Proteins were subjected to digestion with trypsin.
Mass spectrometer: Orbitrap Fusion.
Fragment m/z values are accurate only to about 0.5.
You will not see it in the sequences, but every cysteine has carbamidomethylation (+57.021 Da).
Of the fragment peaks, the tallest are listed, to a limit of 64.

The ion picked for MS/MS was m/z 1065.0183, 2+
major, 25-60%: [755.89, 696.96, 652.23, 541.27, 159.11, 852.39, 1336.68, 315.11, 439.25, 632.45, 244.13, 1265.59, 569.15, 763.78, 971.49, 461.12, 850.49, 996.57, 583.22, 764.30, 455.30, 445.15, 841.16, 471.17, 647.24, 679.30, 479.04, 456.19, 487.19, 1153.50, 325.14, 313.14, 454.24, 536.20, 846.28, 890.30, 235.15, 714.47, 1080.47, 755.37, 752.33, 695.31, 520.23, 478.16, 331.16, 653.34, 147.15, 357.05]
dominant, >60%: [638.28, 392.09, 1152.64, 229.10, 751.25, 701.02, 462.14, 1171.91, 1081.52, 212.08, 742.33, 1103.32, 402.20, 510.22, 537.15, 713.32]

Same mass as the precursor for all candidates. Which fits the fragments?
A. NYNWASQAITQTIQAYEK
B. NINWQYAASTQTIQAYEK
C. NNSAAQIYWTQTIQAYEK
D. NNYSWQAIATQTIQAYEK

D, sequence NNYSWQAIATQTIQAYEK.

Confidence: 99%
What each peak is:
- y1, 147.15
- Imm-W, 159.11
- b2-NH3, 212.08
- b2, 229.10
- b3, 392.09
- y3, 439.25
- b4-H2O, 461.12
- b4-NH3, 462.14
- b4, 479.04
- y4, 510.22
- y9++, 541.27
- y5, 638.28
- b5-H2O, 647.24
- y6, 751.25
- y6 isotope, 752.33
- b7-H2O, 846.28
- y7, 852.39
- y9, 1081.52
- y10, 1152.64
- y10 isotope, 1153.50
- y11, 1265.59
- y12, 1336.68